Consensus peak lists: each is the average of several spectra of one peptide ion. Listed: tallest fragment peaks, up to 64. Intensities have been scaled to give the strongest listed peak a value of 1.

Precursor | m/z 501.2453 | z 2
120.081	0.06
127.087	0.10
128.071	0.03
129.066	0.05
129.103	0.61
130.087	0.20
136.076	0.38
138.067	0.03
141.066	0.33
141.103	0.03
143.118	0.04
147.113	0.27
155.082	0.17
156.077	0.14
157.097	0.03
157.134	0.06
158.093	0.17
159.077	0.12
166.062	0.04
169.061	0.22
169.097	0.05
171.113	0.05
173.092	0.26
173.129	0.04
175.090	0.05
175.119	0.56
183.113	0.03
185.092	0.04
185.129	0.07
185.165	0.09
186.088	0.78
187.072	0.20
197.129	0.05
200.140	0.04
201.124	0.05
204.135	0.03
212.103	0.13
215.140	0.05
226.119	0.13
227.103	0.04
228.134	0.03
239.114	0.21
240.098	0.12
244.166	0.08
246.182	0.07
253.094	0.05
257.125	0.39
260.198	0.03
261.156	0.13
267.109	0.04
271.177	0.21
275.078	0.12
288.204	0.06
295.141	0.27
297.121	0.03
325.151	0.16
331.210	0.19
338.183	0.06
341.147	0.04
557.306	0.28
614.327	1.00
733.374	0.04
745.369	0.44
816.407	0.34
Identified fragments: 127.09 is internal GP-CO; 129.10 is internal GV-CO; 155.08 is internal GP; 157.10 is internal GV; 158.09 is a2; 159.08 is internal EG-CO; 169.06 is b2-NH3; 175.12 is y1; 186.09 is b2; 187.07 is internal EG; 227.10 is internal PE; 239.11 is b3-H2O; 240.10 is b3-NH3; 257.13 is b3; 331.21 is y3; 341.15 is internal GPEG; 557.31 is y5; 614.33 is y6; 745.37 is y7; 816.41 is y8
Suggested sequence: ANAMGPEGVR
Confidence: secure
Molecular formula: C40H68N14O14S
Taxon: Escherichia coli
Order not shown by the fragments: A1-N2, P6-E7, G8-V9

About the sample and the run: Origin (species): Escherichia coli. These are HCD spectra.